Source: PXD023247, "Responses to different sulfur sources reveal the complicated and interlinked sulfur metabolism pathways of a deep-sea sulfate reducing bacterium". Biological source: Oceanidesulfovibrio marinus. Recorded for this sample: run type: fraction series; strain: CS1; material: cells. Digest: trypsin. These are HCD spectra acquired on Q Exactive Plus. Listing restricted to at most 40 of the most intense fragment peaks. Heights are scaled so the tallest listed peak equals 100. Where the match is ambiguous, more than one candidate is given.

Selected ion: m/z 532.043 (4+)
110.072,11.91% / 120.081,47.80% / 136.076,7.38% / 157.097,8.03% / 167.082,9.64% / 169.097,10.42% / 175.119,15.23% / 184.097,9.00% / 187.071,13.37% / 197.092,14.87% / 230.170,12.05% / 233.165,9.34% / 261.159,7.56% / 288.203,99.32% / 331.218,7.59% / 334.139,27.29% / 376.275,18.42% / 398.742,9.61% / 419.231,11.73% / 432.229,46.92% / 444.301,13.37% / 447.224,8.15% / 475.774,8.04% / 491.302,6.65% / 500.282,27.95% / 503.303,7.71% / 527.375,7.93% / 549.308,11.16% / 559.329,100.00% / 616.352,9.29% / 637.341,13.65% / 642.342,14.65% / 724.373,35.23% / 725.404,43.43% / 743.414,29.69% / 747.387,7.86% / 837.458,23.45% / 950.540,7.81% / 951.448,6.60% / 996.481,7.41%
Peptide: [TMT6plex]-TLDPSVGEFLLSHPDIR (confident)
Formula: C93[13C]4H154N23[15N]O29; Theoretical neutral mass: 2124.1418 Da; Share of listed intensity explained: 77%; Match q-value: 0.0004; Protein's organism: Oceanidesulfovibrio marinus; Order not shown by the fragments: P4-S5, G7-E8, P14-D15
Peak annotations:
| m/z | ion |
|---|---|
| 110.07 | imm H |
| 120.08 | imm F |
| 157.10 | int. VG |
| 175.12 | y1 |
| 187.07 | int. GE |
| 230.17 | whole tag |
| 233.17 | int. FL-CO |
| 261.16 | int. FL |
| 288.20 | y2 |
| 331.22 | b1 |
| 334.14 | int. GEF |
| 419.23 | y7++ |
| 444.30 | b2 |
| 447.22 | int. GEFL |
| 475.77 | y8++ |
| 500.28 | y4 |
| 549.31 | y9++ |
| 559.33 | b3 |
| 637.34 | y5 |
| 642.34 | y11++ |
| 724.37 | y6 |
| 725.40 | b5-H2O |
| 743.41 | b5 |
| 837.46 | y7 |
| 950.54 | y8 |